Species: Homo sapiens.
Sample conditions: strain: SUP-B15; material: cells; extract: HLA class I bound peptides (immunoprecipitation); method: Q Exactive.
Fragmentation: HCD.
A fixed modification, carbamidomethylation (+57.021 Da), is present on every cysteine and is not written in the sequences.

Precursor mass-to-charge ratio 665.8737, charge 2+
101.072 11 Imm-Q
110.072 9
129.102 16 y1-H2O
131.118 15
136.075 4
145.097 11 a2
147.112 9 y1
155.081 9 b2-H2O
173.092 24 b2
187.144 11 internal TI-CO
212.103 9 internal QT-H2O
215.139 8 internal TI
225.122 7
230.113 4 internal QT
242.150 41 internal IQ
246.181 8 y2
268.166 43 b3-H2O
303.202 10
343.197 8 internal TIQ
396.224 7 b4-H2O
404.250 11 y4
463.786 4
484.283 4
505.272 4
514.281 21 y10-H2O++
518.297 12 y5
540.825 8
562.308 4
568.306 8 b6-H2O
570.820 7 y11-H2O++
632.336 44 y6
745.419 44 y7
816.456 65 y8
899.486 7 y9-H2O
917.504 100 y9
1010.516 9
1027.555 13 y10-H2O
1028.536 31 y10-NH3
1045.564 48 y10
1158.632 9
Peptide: ATIQTAINNGTVK (near certain, 99%)
PTMs: none | Mass error: +5.7 ppm | Matched intensity: 88% | Cleavages seen: 10 of 12 | Source protein: Zinc finger E-box-binding homeobox 2 (ZEB2, O60315) | Location: 124-136 | Organism: Homo sapiens | Precursor neutral mass: 1329.733 Da | Order taken from the database: A1-T2, G10-T11